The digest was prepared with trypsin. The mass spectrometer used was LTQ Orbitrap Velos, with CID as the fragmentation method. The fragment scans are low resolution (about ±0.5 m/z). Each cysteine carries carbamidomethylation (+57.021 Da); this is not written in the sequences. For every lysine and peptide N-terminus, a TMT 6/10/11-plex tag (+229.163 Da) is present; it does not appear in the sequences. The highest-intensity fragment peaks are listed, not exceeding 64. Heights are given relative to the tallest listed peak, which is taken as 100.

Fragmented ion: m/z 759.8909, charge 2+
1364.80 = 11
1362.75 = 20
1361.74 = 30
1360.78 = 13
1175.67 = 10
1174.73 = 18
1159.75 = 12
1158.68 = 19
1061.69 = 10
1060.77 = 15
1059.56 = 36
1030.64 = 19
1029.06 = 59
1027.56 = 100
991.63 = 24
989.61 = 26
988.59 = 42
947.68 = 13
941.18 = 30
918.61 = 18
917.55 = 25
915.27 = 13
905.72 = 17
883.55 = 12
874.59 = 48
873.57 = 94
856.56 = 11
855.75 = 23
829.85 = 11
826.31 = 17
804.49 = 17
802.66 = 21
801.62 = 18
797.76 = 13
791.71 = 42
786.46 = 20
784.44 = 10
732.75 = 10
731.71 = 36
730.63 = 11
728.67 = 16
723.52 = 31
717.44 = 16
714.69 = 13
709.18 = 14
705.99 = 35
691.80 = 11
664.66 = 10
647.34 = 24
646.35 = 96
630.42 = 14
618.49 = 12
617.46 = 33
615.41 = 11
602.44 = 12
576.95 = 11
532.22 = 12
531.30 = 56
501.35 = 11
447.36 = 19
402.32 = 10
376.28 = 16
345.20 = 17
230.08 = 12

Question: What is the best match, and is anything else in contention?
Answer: DADDASLLQWR 99%

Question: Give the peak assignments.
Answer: b1 at 345.20, b3 at 531.30, b3 isotope at 532.22, y4 at 602.44, b4 at 646.35, b4 isotope at 647.34, b5 at 717.44, b6-H2O at 786.46, y6 at 802.66, b6 at 804.49, y7 at 873.57, y7 isotope at 874.59, b7 at 917.55, b7 isotope at 918.61, y8 at 988.59, y8 isotope at 989.61, b8 at 1030.64, b9 at 1158.68, b9 isotope at 1159.75, y10 at 1174.73, y10 isotope at 1175.67